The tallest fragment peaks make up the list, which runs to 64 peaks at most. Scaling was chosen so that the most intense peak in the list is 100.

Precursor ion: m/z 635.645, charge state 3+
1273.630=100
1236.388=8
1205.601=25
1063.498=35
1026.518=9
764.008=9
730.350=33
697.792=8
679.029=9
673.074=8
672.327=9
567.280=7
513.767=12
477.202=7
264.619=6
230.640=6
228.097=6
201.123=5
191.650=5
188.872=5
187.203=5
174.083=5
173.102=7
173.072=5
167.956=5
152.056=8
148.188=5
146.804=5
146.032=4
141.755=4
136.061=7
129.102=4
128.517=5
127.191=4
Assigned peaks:
* 129.10 = y1-H2O
* 201.12 = TV internal
* 228.10 = b3-H2O
* 730.35 = y13++
* 1063.50 = y9
* 1273.63 = y11
Top hit: TSGTVADPITEAETDNRK
Conf.: about even
Measured neutral mass: 1903.913 Da

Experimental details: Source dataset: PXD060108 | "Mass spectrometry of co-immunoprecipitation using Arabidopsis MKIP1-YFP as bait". Material from Arabidopsis thaliana was analysed. Sample details: strain: Col-0; extract: anti-YFP co-immunoprecipitate. The enzyme used for digestion was trypsin. Recorded on Q Exactive. Multiply charged fragments may be listed at their singly charged m/z, since the data were charge-deconvoluted.